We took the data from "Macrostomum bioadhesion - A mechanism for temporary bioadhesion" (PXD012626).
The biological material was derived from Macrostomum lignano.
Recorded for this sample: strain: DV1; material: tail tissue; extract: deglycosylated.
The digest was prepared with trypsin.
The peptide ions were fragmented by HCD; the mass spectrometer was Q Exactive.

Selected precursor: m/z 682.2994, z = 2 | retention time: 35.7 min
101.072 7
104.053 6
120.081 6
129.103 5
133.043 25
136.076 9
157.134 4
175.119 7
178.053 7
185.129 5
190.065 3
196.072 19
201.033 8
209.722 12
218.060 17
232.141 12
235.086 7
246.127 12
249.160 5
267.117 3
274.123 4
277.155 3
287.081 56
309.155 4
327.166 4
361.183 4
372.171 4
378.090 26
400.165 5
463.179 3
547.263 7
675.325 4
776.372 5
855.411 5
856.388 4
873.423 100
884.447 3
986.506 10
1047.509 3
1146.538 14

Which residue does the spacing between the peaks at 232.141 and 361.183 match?
For a gap of 129.042, the match is glutamate (E), with residue mass 129.043.

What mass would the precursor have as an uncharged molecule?
1362.584 Da, where the mass equals 2 times (m/z − 1.00728).

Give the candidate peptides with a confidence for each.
{"GC[Carbamidomethyl]C[Carbamidomethyl]LPTQWEGR": "very strong"}

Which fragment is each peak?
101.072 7 imm(Q)
104.053 6 unassigned
120.081 6 unassigned
129.103 5 unassigned
133.043 25 imm(C(cam))
136.076 9 unassigned
157.134 4 unassigned
175.119 7 y1
178.053 7 unassigned
185.129 5 unassigned
190.065 3 a2
196.072 19 unassigned
201.033 8 unassigned
209.722 12 unassigned
218.060 17 b2
232.141 12 y2
235.086 7 unassigned
246.127 12 C[Carbamidomethyl]L-CO internal
249.160 5 unassigned
267.117 3 unassigned
274.123 4 C[Carbamidomethyl]L internal
277.155 3 unassigned
287.081 56 unassigned
309.155 4 PTQ-H2O internal
327.166 4 PTQ internal
361.183 4 y3
372.171 4 unassigned
378.090 26 b3
400.165 5 unassigned
463.179 3 unassigned
547.263 7 y4
675.325 4 y5
776.372 5 y6
855.411 5 y7-H2O
856.388 4 y7-NH3
873.423 100 y7
884.447 3 unassigned
986.506 10 y8
1047.509 3 unassigned
1146.538 14 y9

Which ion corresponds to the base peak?
It is y7 at m/z 873.423: the last 7 residues (PTQWEGR), charge 1+.

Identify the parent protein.
Protein virilizer (A0A1I8G339), residues 36 to 46 (not unique: other genes encoding it, 10).